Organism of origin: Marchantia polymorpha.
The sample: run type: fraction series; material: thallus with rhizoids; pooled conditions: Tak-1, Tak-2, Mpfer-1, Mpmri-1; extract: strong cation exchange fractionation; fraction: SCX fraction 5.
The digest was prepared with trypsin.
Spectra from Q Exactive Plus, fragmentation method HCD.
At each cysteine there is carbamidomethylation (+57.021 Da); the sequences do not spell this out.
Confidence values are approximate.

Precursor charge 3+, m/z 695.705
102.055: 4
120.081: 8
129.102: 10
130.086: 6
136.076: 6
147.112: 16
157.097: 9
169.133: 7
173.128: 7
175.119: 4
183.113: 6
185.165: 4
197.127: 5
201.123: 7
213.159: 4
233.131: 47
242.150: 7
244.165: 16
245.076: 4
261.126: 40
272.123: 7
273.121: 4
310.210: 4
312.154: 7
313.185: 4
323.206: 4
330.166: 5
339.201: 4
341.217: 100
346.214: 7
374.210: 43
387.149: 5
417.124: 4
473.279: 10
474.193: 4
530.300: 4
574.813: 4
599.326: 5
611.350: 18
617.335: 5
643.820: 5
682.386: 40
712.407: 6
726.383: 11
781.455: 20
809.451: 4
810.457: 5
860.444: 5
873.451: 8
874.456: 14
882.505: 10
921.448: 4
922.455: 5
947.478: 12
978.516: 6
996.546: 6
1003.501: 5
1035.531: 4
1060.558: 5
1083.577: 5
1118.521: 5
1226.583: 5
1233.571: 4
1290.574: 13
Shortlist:
1. M(+15.99)IIVGSITGNSNTVAGNVPPK - 99%
Mods: oxidation on M1; Molecular formula: C89H153N25O30S; Theoretical neutral mass: 2084.0936 Da; Intensity explained: 70%; Backbone bonds with an ion: 14 of 20; Source protein: NADPH-protochlorophyllide oxidoreductase (AXG93_3825s1070, A0A176W842); Location: 224-244
Peak labels:
102.055: 4 none
120.081: 8 none
129.102: 10 y1-H2O
130.086: 6 y1-NH3
136.076: 6 none
147.112: 16 y1
157.097: 9 int. VG
169.133: 7 none
173.128: 7 int. SI-CO
175.119: 4 none
183.113: 6 int. SI-H2O
185.165: 4 int. IV-CO
197.127: 5 b2-CH4SO
201.123: 7 int. SI
213.159: 4 int. IV
233.131: 47 a2
242.150: 7 none
244.165: 16 y2
245.076: 4 none
261.126: 40 b2
272.123: 7 none
273.121: 4 none
310.210: 4 b3-CH4SO
312.154: 7 none
313.185: 4 none
323.206: 4 y3-H2O
330.166: 5 none
339.201: 4 none
341.217: 100 y3
346.214: 7 a3
374.210: 43 b3
387.149: 5 none
417.124: 4 none
473.279: 10 b4
474.193: 4 none
530.300: 4 b5
574.813: 4 none
599.326: 5 none
611.350: 18 y6
617.335: 5 b6
643.820: 5 none
682.386: 40 y7
712.407: 6 b7-H2O
726.383: 11 y15-NH3^2
781.455: 20 y8
809.451: 4 none
810.457: 5 none
860.444: 5 none
873.451: 8 none
874.456: 14 none
882.505: 10 y9
921.448: 4 none
922.455: 5 none
947.478: 12 none
978.516: 6 none
996.546: 6 y10
1003.501: 5 none
1035.531: 4 none
1060.558: 5 none
1083.577: 5 y11
1118.521: 5 none
1226.583: 5 none
1233.571: 4 none
1290.574: 13 none